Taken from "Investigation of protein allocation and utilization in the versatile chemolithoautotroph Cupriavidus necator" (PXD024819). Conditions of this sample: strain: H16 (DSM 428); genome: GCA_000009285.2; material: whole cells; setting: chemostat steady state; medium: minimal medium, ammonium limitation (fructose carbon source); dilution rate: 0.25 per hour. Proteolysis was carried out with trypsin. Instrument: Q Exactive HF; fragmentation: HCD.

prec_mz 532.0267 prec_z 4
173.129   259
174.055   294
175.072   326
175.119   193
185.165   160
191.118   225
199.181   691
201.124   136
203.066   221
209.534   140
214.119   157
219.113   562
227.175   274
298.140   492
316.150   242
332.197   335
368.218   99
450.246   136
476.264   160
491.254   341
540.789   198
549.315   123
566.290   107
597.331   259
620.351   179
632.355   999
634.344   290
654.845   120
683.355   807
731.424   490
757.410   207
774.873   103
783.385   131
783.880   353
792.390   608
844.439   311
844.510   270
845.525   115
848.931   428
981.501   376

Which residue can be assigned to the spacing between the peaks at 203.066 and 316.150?
The spacing comes out at 113.084. That corresponds to leucine or isoleucine (L/I), residue mass 113.084.

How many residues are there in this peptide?
18 amino acid residues.

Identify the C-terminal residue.
Arginine (R)

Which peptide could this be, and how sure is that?
DSLLLW(diox)GDIVHSHAVQFR - good

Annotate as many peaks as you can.
- 173.129: int. SL-CO
- 175.072: a(2)
- 175.119: y(1)
- 199.181: int. LL-CO
- 201.124: int. SL
- 203.066: b(2)
- 227.175: int. LL
- 298.140: b(3)-H2O
- 316.150: b(3)
- 450.246: y(3)
- 491.254: y(8)^2+
- 540.789: y(9)^2+
- 549.315: y(4)
- 566.290: y(14)^3+
- 597.331: y(10)^2+
- 620.351: y(5)
- 654.845: y(11)^2+
- 683.355: y(12)^2+
- 757.410: y(6)
- 783.385: y(13)-H2O^2+
- 783.880: y(13)-NH3^2+
- 792.390: y(13)^2+
- 844.439: y(7)
- 848.931: y(14)^2+
- 981.501: y(8)

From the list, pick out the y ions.
y1, y3, y4, y5, y6, y7, y8, y9, y10, y11, y12, y13 and y14.